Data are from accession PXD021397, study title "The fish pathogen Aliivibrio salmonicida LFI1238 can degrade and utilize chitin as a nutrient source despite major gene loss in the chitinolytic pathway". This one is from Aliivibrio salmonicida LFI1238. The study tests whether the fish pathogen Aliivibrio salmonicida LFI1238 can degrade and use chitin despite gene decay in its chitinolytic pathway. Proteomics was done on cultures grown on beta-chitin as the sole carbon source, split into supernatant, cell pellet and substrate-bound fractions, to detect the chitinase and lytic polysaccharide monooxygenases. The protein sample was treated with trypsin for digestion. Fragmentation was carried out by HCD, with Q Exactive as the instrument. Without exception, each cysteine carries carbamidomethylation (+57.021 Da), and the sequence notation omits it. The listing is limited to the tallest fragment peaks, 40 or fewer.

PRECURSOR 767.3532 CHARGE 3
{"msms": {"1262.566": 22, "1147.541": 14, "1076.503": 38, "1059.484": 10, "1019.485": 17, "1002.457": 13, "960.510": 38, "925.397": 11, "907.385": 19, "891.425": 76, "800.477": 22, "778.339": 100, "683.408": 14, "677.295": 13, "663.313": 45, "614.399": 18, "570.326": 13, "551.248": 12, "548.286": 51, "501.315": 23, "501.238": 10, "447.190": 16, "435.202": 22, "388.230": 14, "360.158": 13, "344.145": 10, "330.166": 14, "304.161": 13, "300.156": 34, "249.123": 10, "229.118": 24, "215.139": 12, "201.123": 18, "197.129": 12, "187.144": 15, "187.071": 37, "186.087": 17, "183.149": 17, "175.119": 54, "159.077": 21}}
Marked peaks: y6 778.339, y7 891.425, y1 175.119, y4 548.286, y5 663.313, y9 1076.503, b2 187.071, b3 300.156, ID internal 229.118, y11 1262.566, y3 435.202, a2 159.077, b8-H2O 907.385, ID-CO internal 201.123, GQ internal 186.087, y8 1019.485, b4 447.190, TI-CO internal 187.144, TID internal 330.166, y10 1147.541, DLM internal 360.158, y8-NH3 1002.457, b6-H2O 677.295, y2 304.161, TI internal 215.139, TI-H2O internal 197.129, b8 925.397, y8-H2O(2+) 501.238, TF internal 249.123, IDD internal 344.145, y9-NH3 1059.484
ID: DALM[Oxidation]TFETIDAGQIDDLMER
Certainty: 99%
Bond coverage: 15 of 19
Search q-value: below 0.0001
From protein: ATP-dependent zinc metalloprotease FtsH (hflB, B6END6)
Position in protein: 578-597
Observed mass: 2299.038 Da
Order not fixed by the main ion series: D1-A2, T5-T8